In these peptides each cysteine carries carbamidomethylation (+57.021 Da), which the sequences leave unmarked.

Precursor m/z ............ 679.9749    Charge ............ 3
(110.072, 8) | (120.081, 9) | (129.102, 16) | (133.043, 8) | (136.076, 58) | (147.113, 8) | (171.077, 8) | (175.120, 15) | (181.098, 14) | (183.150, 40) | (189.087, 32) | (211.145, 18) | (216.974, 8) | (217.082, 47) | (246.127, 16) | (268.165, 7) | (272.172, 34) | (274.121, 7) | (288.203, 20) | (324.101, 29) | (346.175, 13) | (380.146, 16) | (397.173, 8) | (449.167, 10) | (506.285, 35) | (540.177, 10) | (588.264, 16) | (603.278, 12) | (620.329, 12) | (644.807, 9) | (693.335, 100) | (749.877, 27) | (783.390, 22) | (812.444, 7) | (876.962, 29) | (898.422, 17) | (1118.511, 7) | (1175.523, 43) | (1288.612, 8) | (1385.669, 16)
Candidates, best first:
1. SEYCLPLGGYDYNPHPR (99%)
Mods: only the fixed ones
Chemical formula: C91H128N24O28S
Calculated monoisotopic mass: 2036.9051 Da
Mass error: -1.1 ppm
Matched intensity: 82%
Protein match: Synaptopodin-2 (Synpo2, E9Q1U2)
Location: 1235-1251
Organism: Mus musculus
Ions assigned: 110.072 -> immonium H, 133.043 -> immonium C(cam), 136.076 -> immonium Y, 175.120 -> y1, 183.150 -> int. LP-CO, 189.087 -> a2, 211.145 -> int. LP, 217.082 -> b2, 246.127 -> int. CL-CO, 268.165 -> int. PLG, 272.172 -> y2, 274.121 -> int. CL, 324.101 -> int. YC, 380.146 -> b3, 506.285 -> y4, 540.177 -> b4, 588.264 -> y10^2+, 603.278 -> int. PLGGYD, 620.329 -> y5, 644.807 -> y11^2+, 693.335 -> y12^2+, 749.877 -> y13^2+, 783.390 -> y6, 898.422 -> y7, 1118.511 -> y9, 1175.523 -> y10, 1288.612 -> y11, 1385.669 -> y12

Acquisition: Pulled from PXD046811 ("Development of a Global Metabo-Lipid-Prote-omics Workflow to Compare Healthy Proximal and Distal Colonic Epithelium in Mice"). Species sampled: Mus musculus. The sample: genotype: wild type; health: healthy. Digestion was done with trypsin. Mass spectrometer Q Exactive HF-X, fragmentation HCD.